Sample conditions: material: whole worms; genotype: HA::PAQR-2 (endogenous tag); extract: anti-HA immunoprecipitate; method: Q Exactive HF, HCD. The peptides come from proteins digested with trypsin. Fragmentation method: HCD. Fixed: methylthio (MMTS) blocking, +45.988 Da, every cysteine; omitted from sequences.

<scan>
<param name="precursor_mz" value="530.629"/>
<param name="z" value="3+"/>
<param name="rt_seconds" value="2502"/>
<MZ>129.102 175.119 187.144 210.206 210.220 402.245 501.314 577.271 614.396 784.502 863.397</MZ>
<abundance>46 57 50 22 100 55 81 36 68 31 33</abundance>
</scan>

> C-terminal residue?
Arginine, symbol R.

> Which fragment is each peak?
175.12 (y1 +R), 402.25 (y3 +VQ), 501.31 (y4 +V), 614.40 (y5 +L), 784.50 (y7 +GL), 577.27 (b4), 863.40 (b7 +QTG)

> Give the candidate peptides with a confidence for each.
RYEQQTGLLVVQR
Confidence: almost certain
Competing matches: none found

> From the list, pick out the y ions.
y1, y3, y4, y5 and y7.

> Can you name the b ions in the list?
b4 and b7.